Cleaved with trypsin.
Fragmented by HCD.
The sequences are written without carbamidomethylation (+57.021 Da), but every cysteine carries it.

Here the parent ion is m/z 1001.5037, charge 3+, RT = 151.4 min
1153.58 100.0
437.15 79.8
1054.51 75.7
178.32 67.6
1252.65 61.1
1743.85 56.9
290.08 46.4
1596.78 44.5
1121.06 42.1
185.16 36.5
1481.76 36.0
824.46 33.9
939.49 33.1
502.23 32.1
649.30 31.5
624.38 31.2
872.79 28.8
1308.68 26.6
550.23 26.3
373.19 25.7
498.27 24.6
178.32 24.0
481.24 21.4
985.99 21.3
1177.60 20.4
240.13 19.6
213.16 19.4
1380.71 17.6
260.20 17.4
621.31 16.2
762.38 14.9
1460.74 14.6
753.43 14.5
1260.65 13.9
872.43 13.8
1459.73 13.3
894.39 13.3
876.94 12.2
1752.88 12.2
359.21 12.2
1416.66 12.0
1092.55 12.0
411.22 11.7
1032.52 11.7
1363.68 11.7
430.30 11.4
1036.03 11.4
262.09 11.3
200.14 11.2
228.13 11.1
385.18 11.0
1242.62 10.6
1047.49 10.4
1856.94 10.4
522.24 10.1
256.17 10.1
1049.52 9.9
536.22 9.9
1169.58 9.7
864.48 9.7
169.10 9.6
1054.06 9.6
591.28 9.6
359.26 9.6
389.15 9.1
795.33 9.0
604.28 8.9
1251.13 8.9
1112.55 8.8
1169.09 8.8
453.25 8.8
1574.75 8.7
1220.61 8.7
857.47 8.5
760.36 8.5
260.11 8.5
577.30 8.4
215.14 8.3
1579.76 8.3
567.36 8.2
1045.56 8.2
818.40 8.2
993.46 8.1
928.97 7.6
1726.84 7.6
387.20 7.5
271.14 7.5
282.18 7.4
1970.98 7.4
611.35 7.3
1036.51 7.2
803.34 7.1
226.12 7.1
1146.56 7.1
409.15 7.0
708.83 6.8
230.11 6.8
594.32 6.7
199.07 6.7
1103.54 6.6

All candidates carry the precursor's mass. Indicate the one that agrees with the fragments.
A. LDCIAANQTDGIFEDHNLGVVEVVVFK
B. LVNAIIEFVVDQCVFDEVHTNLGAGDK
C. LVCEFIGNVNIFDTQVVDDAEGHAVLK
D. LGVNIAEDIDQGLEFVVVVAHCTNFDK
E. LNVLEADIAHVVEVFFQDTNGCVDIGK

LVCEFIGNVNIFDTQVVDDAEGHAVLK (C).

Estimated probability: 99%
Assigned peaks:
mz,ion
1153.58,y11
437.15,CEF internal
1054.51,y10
1252.65,y12
1743.85,y16
290.08,CE internal
1596.78,y15
1121.06,y21 2+
185.16,a2
1481.76,y14
824.46,y8
939.49,y9
502.23,b4
649.30,b5
624.38,y6
550.23,CEFI internal
373.19,b3
985.99,y18 2+
1177.60,y22 2+
213.16,b2
1380.71,y13
260.20,y2
621.31,a5
762.38,b6
753.43,y7
872.43,y16 2+
1092.55,y20 2+
1032.52,b9
1363.68,y13-NH3
430.30,y4
262.09,CE-CO internal
200.14,NI-CO internal
228.13,NI internal
385.18,GNVN internal
1242.62,b11-NH3
1856.94,y17
536.22,VCEF internal
359.26,y3
389.15,VCE internal
1251.13,y23 2+
1112.55,y21-NH3 2+
1169.09,y22-NH3 2+
260.11,VC internal
577.30,y11 2+
1579.76,y15-NH3
567.36,y5
928.97,y17 2+
271.14,GNV internal
1970.98,y18
1146.56,b10
230.11,TQ internal